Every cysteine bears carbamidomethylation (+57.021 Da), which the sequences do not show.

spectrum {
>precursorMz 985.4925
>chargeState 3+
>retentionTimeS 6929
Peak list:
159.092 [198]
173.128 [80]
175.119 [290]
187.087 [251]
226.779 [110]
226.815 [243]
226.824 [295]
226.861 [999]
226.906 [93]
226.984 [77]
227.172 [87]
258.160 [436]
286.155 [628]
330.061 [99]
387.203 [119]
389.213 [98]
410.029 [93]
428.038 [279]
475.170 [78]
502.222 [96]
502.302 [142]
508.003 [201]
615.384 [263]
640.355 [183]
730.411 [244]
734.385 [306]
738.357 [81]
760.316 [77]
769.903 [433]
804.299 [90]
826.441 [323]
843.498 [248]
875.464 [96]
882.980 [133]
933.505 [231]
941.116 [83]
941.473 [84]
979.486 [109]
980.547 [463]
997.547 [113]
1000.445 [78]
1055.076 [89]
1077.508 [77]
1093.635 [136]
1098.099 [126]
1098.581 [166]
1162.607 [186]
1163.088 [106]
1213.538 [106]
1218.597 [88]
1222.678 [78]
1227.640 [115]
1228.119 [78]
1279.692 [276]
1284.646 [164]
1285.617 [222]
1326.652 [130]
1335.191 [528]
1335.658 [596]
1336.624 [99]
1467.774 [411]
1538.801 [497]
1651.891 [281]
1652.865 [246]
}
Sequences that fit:
  VWTDEESNQTIIAGMGELHLDIIVDR (prob. 0.99)
Modifications: none
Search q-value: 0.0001
Protein's organism: Escherichia coli
Neutral mass: 2953.456 Da
Order not shown by the fragments: V1-W2, S7-N8, G14-M15, V24-D25
Matched peaks:
m/z 286.16: b2
m/z 1538.80: y14
m/z 980.55: y8
m/z 258.16: a2
m/z 769.90: y14²⁺
m/z 1467.77: y13
m/z 826.44: y15²⁺
m/z 734.39: y13²⁺
m/z 175.12: y1
m/z 1651.89: y15
m/z 1279.69: y11
m/z 615.38: y5
m/z 843.50: y7
m/z 730.41: y6
m/z 933.51: y17²⁺
m/z 159.09: immonium W
m/z 1162.61: y21²⁺
m/z 640.36: y11²⁺
m/z 1284.65: y23²⁺
m/z 502.30: y4
m/z 1093.64: y9
m/z 882.98: y16²⁺
m/z 1326.65: y24-NH3²⁺
m/z 1098.10: y20²⁺
m/z 387.20: b3
m/z 997.55: y18²⁺
m/z 979.49: precursor-H2O³⁺
m/z 389.21: y3
m/z 502.22: b4
m/z 1218.60: b22-NH3²⁺
m/z 475.17: internal TDEE
m/z 1222.68: y10
m/z 760.32: b6

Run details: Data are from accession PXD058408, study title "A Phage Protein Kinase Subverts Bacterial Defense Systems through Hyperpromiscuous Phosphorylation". Sample source (organism): Escherichia coli. Sample details: material: cells. Protein digestion was performed with trypsin. Precursors were fragmented using HCD.